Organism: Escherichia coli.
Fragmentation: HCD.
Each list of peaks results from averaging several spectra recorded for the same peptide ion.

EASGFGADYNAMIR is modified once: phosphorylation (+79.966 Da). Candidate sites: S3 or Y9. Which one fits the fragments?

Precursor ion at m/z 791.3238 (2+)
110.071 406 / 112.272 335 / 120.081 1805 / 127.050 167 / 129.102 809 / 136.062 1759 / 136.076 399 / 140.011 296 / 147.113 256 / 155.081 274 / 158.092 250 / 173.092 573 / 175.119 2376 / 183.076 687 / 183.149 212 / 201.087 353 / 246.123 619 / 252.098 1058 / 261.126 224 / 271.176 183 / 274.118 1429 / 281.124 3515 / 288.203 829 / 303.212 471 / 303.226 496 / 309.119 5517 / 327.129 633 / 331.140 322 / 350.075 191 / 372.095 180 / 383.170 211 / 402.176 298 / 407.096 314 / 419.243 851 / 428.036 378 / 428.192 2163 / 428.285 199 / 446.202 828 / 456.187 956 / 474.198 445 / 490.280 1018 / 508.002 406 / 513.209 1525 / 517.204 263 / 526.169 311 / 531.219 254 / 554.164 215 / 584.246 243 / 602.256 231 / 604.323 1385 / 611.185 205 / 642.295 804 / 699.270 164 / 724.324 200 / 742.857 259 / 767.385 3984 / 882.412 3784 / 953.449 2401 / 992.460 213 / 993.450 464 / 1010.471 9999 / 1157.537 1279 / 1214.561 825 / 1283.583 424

It is on S3, making the peptide EAS[Phospho]GFGADYNAMIR. A fit to y6 at 767.385, y7 at 882.412 and y9 at 1010.471 is obtained with S3 and not with Y9.

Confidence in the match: secure
Annotated peaks:
y9: 1010.471
y6: 767.385
y7: 882.412
y8: 953.449
y1: 175.119
immonium F: 120.081
y5: 604.323
y10: 1157.537
y4: 490.280
y3: 419.243
y2: 288.203
y11: 1214.561
y12-H3PO4++: 642.295
b2-H2O: 183.076
b4-H3PO4: 327.129
a2: 173.092
y9-NH3: 993.450
b5-H3PO4: 474.198
y12-H3PO4: 1283.583
immonium Y: 136.076
b2: 201.087
b4-H2O: 407.096
b6-H3PO4: 531.219
y1-NH3: 158.092
b7-H3PO4: 602.256
b5-H2O: 554.164
y9-H2O: 992.460
b6-H2O: 611.185
b3-H2O: 350.075
y2-NH3: 271.176
int S[Phospho]GF: 372.095